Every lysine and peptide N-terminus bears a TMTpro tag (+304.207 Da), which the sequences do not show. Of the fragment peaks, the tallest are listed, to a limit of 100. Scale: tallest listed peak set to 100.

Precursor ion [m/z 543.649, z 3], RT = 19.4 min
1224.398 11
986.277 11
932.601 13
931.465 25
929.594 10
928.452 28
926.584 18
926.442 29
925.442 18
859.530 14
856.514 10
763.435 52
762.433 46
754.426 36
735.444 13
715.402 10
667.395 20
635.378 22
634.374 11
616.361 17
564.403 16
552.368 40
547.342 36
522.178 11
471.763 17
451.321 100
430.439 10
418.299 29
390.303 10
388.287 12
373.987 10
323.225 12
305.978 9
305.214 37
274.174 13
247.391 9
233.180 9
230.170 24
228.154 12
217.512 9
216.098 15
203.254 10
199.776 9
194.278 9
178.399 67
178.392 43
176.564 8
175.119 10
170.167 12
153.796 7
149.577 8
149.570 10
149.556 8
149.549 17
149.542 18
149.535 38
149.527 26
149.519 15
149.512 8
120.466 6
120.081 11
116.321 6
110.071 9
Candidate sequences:
1. LESQLSDTK: 99%
Modified residues: only the fixed ones; Molecular formula: C58[13C]14H123N13[15N]4O24; Calculated mass: 1627.9278 Da; Explained intensity: 32%; Cleavages seen: 8 of 8; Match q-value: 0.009; Observed mass: 1627.925 Da
Annotated peaks: whole tag 305.214, a1 390.303, b1 418.299, y1 451.321, b2 547.342, y2 552.368, b3-H2O 616.361, b3 634.374, y3 667.395, y4 754.426, b4 762.433

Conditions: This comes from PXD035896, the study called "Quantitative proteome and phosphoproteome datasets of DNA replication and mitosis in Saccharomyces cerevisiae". The origin of the sample is Saccharomyces cerevisiae. enzyme=trypsin. The spectra were recorded with HCD fragmentation.